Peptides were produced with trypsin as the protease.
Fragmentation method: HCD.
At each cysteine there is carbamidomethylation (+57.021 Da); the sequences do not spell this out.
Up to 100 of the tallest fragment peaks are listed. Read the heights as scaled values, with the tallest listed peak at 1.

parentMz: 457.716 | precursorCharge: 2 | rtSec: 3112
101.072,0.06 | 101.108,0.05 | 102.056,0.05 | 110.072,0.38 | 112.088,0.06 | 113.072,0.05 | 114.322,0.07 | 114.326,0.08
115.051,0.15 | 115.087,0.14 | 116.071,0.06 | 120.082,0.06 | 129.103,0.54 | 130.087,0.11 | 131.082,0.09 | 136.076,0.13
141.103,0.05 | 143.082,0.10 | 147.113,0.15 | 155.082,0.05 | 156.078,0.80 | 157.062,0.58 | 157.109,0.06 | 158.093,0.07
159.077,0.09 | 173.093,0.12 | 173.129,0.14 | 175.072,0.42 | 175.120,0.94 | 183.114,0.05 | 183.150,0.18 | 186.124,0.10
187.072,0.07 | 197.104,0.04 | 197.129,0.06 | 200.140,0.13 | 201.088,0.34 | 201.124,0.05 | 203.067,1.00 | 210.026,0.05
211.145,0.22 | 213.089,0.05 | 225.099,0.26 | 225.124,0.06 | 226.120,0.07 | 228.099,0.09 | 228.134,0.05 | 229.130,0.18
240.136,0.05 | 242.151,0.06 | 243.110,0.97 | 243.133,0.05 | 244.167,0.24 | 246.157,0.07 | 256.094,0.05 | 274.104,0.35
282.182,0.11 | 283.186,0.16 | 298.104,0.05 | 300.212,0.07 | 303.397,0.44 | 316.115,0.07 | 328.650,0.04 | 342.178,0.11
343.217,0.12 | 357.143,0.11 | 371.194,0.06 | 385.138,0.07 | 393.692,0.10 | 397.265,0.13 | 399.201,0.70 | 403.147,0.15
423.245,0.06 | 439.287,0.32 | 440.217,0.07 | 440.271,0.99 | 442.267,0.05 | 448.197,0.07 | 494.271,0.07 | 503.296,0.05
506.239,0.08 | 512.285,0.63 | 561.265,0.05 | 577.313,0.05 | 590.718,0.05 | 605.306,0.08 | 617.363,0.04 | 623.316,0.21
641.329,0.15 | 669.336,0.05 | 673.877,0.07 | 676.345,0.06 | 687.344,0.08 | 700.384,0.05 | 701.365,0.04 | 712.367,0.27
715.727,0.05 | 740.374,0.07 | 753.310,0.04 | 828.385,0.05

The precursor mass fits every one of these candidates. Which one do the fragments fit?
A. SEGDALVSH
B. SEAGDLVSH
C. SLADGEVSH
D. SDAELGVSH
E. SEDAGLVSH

Answer D: SDAELGVSH. Matches among the b and y ions: 6 for A, 4 for B, 4 for C, 10 for D and 6 for E.

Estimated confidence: 0.99
Matched peaks:
  156.078 y1
  243.110 y2
  342.178 y3
  399.201 y4
  512.285 y5
  641.329 y6
  712.367 y7
  203.067 b2
  274.104 b3
  403.147 b4
  225.099 y2-H2O
  494.271 y5-H2O
  623.316 y6-H2O
  256.094 b3-H2O
  385.138 b4-H2O
  175.072 a2
  298.104 internal DAE-H2O
  316.115 internal DAE
  371.194 internal AELG
  102.056 E immonium
  110.072 H immonium